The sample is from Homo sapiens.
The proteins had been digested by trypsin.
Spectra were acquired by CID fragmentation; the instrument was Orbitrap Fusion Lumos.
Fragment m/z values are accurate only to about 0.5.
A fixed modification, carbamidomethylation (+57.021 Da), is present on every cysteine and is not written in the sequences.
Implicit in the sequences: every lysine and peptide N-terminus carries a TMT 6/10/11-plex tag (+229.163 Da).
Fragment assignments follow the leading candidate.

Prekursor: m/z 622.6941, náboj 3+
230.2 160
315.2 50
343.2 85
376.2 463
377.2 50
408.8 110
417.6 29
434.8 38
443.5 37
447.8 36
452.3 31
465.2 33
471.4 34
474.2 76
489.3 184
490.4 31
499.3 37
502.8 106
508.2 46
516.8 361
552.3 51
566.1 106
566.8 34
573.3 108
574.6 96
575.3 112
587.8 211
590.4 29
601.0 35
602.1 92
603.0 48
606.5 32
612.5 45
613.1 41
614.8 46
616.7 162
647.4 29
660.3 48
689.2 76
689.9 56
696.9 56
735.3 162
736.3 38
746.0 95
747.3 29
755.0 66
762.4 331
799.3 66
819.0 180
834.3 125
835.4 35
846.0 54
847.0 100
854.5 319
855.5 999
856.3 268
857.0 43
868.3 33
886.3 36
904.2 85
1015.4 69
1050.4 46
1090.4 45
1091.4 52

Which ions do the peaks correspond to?
| m/z | ion |
|---|---|
| 376.2 | y1 |
| 489.3 | y2 |
| 735.3 | y4 |
| 834.3 | y5 |
| 417.6 | y5++ |
| 647.4 | y9++ |
| 696.9 | y10++ |
| 762.4 | y11++ |
| 343.2 | b1 |
| 474.2 | b2 |
| 573.3 | b3 |
| 660.3 | b4 |
| 408.8 | b5++ |
| 452.3 | b6++ |
| 516.8 | b7++ |
| 566.1 | b8++ |
| 689.2 | b10++ |
| 746.0 | b11++ |
| 315.2 | a1 |
| 616.7 | precursor-H2O+++ |
| 377.2 | y1 M+1 |
| 490.4 | y2 M+1 |
| 736.3 | y4 M+1 |
| 835.4 | y5 M+1 |

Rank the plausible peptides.
IMVSRSEVDMLK
Estimated probability: 99%

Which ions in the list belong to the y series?
y1, y2, y4, y5, y9, y10 and y11.